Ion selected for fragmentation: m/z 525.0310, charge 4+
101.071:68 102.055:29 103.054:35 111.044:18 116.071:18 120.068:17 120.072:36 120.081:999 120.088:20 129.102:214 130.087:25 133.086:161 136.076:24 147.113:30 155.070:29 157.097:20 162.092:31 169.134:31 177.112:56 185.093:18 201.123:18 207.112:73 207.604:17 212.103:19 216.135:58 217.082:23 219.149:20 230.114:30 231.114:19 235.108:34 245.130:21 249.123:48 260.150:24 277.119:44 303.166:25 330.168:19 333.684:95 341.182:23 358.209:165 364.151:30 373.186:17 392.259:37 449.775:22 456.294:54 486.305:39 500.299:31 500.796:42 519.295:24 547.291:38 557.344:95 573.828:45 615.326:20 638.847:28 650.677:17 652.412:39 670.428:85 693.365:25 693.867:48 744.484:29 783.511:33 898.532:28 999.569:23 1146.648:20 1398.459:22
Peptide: FSKSPFQEFTDLLAKPNK (high)
Molecular formula: C98H149N23O28
Monoisotopic mass: 2096.0942 Da
Error: +0.3 ppm
Explained intensity: 74%
Bond coverage: 12 of 17
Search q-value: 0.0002
Identified fragments:
101.071: Imm-Q
102.055: Imm-E
120.081: Imm-F
129.102: y1-H2O
130.087: y1-NH3
147.113: y1
157.097: SP-CO internal
185.093: SP internal
207.112: a2
212.103: PN internal
216.135: SK internal
217.082: TD internal
231.114: FT-H2O internal
235.108: b2
245.130: PF internal
249.123: FT internal
277.119: EF internal
303.166: SKS internal
330.168: TDL internal
341.182: y3-NH3
358.209: y3
364.151: FTD internal
373.186: PFQ internal
392.259: y7²⁺
449.775: y8²⁺
486.305: y4
500.299: y9²⁺
519.295: a5
547.291: b5
557.344: y5
573.828: y10²⁺
650.677: y17³⁺
670.428: y6
693.365: y12-H2O²⁺
693.867: y12-NH3²⁺
783.511: y7
898.532: y8
999.569: y9
1146.648: y10

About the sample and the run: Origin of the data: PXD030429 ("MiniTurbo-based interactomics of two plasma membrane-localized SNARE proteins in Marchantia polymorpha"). Source species: Marchantia polymorpha. Proteins were subjected to digestion with trypsin. The peptide ions were fragmented by HCD; the mass spectrometer was Q Exactive.